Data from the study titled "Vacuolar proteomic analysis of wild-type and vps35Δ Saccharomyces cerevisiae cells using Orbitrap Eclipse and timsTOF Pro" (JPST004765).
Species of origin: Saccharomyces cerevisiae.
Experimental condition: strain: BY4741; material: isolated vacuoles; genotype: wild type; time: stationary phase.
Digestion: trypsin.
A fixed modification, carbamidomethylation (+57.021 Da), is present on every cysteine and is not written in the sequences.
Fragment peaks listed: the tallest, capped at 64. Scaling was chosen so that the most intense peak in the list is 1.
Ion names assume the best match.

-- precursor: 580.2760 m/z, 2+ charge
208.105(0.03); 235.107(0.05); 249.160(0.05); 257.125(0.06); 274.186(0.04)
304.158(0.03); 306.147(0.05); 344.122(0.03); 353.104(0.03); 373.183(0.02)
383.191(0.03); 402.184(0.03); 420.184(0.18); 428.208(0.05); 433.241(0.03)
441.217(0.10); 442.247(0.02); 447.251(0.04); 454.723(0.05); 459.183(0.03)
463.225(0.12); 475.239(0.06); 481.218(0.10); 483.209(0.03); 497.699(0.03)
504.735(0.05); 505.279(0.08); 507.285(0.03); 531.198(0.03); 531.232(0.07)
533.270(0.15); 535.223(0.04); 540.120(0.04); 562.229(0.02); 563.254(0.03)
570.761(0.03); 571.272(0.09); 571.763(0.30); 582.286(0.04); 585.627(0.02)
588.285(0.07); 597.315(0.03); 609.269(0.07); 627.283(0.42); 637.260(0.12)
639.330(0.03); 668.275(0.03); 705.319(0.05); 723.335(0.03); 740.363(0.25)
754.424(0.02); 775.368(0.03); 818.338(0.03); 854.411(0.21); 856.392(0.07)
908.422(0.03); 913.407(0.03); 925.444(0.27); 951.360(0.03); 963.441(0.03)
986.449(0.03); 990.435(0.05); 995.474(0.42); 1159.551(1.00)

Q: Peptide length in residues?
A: Number of residues: 10.

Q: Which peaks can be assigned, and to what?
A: b2 235.107, internal-AAN 257.125, y2 304.158, b3 306.147, b4 420.184, y3 441.217, y8^2 463.225, y4-NH3 481.218, a5 505.279, b5 533.270, precursor-H2O^2 571.272, precursor-NH3^2 571.763, y5-H2O 609.269, y5 627.283, y6-NH3 723.335, y6 740.363, y7 854.411, b8 856.392, y8-NH3 908.422, y8 925.444, precursor 1159.551

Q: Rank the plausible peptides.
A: YAANIEGHER, 99%

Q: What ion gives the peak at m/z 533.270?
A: The peak at m/z 533.270 is b5: the first 5 residues (YAANI), charge 1+.

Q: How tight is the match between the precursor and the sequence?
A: Theory gives m/z 580.2782; the error is then -3.7 ppm.